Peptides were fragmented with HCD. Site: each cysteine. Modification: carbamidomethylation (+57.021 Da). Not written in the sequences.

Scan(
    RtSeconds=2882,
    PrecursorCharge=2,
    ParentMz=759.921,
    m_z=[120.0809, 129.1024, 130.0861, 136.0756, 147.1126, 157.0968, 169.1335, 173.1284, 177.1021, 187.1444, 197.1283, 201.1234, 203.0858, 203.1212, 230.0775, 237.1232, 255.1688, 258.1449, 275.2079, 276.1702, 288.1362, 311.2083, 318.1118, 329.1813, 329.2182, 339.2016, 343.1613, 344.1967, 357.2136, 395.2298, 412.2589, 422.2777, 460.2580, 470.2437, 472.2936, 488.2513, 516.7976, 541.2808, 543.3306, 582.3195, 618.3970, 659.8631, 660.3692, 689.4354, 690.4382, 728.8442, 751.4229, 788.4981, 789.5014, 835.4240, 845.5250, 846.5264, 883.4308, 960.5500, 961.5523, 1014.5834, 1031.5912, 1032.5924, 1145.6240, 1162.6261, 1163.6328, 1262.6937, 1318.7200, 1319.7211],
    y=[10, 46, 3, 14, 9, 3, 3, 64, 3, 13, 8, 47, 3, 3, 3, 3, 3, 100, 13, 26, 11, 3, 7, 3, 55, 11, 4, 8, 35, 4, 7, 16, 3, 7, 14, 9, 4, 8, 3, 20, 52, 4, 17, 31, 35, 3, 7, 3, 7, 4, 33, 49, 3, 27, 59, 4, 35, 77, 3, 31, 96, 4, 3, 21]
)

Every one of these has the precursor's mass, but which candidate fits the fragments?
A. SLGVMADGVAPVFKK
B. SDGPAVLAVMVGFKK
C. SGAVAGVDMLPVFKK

A. The b and y ion matches total 16 for A, 3 for B and 4 for C.

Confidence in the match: confident, 99%
Peaks accounted for: 258.1449: b3 | 173.1284: a2 | 329.2182: a4 | 618.3970: y5 | 201.1234: b2 | 129.1024: y1-H2O | 1031.5912: y10 | 357.2136: b4 | 845.5250: y8 | 1162.6261: y11 | 689.4354: y6 | 960.5500: y9 | 276.1702: internal FK | 422.2777: y3 | 472.2936: internal PVFK | 275.2079: y2 | 339.2016: b4-H2O | 288.1362: internal GVM | 120.0809: imm F | 147.1126: y1 | 488.2513: b5 | 197.1283: internal PV | 344.1967: internal PVF | 541.2808: b6-H2O | 470.2437: b5-H2O | 318.1118: internal MAD | 659.8631: y13²⁺ | 343.1613: internal ADGV | 460.2580: a5 | 130.0861: y1-NH3 | 883.4308: b10-H2O | 788.4981: y7 | 203.0858: internal MA | 1318.7200: y13 | 157.0968: internal GV | 169.1335: internal PV-CO